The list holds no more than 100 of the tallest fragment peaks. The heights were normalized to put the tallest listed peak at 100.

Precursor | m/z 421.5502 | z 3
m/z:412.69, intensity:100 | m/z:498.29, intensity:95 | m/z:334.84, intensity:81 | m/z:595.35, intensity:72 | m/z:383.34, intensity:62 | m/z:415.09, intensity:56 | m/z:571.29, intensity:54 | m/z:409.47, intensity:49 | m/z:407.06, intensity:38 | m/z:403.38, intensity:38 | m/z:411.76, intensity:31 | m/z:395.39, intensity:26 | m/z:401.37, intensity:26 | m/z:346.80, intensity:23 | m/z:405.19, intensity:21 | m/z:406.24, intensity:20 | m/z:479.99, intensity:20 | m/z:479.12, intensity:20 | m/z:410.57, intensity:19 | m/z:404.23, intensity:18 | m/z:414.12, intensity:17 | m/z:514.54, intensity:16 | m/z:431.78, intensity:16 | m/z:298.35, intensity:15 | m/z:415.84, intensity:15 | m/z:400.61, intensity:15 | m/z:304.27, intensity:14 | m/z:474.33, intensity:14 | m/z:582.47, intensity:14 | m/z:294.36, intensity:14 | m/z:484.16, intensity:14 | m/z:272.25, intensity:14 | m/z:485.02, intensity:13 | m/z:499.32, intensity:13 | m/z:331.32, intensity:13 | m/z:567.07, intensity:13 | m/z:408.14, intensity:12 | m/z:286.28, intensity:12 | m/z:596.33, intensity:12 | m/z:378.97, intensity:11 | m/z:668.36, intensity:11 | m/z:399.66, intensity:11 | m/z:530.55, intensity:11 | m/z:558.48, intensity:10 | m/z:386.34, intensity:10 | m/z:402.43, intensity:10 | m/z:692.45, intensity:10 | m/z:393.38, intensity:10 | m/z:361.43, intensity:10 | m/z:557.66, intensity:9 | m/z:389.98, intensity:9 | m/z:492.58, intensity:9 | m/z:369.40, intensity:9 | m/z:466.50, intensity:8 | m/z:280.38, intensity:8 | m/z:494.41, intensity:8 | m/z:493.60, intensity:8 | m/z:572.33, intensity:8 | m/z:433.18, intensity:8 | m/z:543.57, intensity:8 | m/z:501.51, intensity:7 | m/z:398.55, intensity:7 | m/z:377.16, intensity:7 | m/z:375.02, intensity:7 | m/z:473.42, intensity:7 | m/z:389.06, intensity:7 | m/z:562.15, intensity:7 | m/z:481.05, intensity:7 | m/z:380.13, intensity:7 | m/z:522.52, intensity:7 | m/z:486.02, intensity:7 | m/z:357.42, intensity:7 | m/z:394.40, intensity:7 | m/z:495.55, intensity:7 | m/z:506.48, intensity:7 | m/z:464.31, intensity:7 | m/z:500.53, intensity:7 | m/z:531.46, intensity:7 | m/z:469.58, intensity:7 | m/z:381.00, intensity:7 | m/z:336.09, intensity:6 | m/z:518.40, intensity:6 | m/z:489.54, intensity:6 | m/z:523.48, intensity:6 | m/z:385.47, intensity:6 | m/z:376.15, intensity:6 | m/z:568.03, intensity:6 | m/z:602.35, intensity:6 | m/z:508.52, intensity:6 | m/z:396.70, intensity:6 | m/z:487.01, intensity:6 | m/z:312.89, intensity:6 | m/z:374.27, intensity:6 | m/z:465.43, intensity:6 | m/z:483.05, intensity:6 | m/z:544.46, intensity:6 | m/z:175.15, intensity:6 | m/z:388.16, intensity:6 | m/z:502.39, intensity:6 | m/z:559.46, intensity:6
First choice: KEDTPPPPPER (confident)
Modifications: none
Formula: C55H87N15O19
Error: -1.2 ppm
Explained intensity: 36%
Backbone bonds with an ion: 7 of 10
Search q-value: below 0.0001
Neutral mass: 1261.629 Da
Residues whose order the peaks leave open: K1-T4
Marked peaks: y4 498.29 | b6^2 334.84 | y5 595.35 | b7^2 383.34 | b5 571.29 | y7^2 395.39 | y3 401.37 | y6^2 346.80 | b8^2 431.78 | y5^2 298.35 | y2 304.27 | b4 474.33 | y4 isotope 499.32 | y5 isotope 596.33 | b6 668.36 | y3 isotope 402.43 | y6 692.45 | b5 isotope 572.33 | y1 175.15

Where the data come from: This sample is of Magallana gigas origin. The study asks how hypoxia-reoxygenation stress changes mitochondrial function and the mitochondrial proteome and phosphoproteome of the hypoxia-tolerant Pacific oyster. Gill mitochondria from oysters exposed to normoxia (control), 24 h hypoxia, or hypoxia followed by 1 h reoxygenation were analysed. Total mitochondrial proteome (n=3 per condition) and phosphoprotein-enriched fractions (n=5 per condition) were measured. The sample: material: gill mitochondria; extract: phosphoprotein-enriched mitochondrial proteins. Proteolytic enzyme: trypsin. MS2 resolution: low (0.5 m/z tolerance).